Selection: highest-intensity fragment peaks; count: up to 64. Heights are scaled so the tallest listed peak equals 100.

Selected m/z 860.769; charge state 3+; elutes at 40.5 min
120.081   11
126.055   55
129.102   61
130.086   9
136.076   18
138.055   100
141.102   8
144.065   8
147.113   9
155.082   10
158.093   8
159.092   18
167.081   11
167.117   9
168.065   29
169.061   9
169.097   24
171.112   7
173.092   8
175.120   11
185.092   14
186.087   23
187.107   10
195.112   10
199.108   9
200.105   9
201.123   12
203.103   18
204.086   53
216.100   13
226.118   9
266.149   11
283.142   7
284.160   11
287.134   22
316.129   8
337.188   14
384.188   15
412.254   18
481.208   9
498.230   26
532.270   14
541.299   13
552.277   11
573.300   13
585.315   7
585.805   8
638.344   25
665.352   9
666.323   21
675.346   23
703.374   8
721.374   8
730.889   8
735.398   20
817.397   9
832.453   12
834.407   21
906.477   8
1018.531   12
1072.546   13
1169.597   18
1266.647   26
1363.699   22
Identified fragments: y(5) = 532.27; y(10) = 1072.55; y(11) = 1169.60; y(11)++ = 585.32; y(12) = 1266.65; y(13) = 1363.70; y(14)++ = 730.89; b(2) = 186.09; b(3) = 287.13; b(4) = 384.19; b(6) = 552.28; b(2)-NH3 = 169.06; a(2) = 158.09
Call: NATPAPAPSAQNPPPPPVESKPSVTE
Match probability: 0.90
Modifications: none
Molecular formula: C113H178N30O39
Calculated mass: 2579.2867 Da
Share of listed intensity explained: 18%

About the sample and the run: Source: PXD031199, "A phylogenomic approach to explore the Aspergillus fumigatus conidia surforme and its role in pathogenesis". Proteolysis: trypsin. Acquisition was done on Q Exactive HF.